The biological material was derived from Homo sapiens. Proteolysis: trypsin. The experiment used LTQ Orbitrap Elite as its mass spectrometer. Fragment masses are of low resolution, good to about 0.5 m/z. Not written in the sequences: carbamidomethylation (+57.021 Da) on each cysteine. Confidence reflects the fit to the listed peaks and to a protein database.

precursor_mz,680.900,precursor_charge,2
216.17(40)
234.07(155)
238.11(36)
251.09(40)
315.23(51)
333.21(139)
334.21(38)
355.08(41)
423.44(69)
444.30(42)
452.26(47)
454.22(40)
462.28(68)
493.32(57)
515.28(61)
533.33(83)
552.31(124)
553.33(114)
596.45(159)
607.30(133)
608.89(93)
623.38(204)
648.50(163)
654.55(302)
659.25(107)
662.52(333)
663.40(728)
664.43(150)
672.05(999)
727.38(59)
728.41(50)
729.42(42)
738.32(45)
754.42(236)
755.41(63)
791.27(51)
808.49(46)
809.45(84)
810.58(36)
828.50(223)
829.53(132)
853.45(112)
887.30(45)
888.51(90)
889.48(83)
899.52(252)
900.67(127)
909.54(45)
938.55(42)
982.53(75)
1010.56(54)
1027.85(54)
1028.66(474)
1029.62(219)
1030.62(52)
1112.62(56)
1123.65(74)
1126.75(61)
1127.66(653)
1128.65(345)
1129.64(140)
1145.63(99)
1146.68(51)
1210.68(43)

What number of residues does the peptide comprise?
12 amino acid residues.

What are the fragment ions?
mz,ion
238.11,y2 +SK[Label:2H(4)]
452.26,y4 +TI
553.33,y5 +T
828.50,y7 +FQ
899.52,y8 +A
1028.66,y9 +E
1127.66,y10 +V
234.07,b2 +TK[Label:2H(4)]
333.21,b3 +V
462.28,b4 +E
533.33,b5 +A
808.49,b7 +FQ
909.54,b8 +T
1123.65,b10 +TI
1210.68,b11 +S
216.17,b2-H2O
315.23,b3-H2O
444.30,b4-H2O
515.28,b5-H2O
982.53,a9
663.40,b6-NH3 or y6-H2O
672.05,p-H2O++
829.53,y7 isotope
900.67,y8 isotope
1029.62,y9 isotope
1128.65,y10 isotope

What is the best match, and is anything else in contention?
TK[Label:2H(4)]VEAFQTTISK[Label:2H(4)]
P(correct): 0.99

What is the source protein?
Proteasome activator complex subunit 2 (PSME2, Q9UL46), residues 155 to 166.

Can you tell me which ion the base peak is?
The identity of the m/z 672.05 peak is p-H2O++: the whole peptide after loss of water.

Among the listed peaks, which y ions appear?
y2, y4, y5, y7, y8, y9 and y10.

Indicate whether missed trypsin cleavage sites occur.
No site was missed.